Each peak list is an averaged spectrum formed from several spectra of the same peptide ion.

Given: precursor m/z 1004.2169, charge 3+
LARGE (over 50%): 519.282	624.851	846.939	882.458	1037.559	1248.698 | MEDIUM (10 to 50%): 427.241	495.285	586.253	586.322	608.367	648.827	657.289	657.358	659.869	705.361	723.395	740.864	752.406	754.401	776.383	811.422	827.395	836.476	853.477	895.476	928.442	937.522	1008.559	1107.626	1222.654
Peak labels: y6 at 586.322, y7 at 657.358, y9 at 853.477, y9^2 at 427.241, y11 at 1037.559, y11^2 at 519.282, y14^2 at 659.869, y16^2 at 752.406, b5 at 495.285, b6 at 608.367, b7 at 723.395, b8 at 836.476, b9 at 937.522, b10 at 1008.559, b11 at 1107.626, b12 at 1222.654
Peptide: VLPNALDITAVDWVNAAPLPSPVAPGSAVR
Match confidence: probable, 90%
Modifications: none
Elemental formula: C137H220N36O40
Calculated mass: 3009.6288 Da
Explained intensity: 50%
Backbone bonds with an ion: 14 of 29
Order not shown by the fragments: V1-A5, W13-V14, N15-A16, A17-L19, P20-S21, P22-V23, P25-R30

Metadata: Taxon: Zea mays. Fragmentation technique: CID.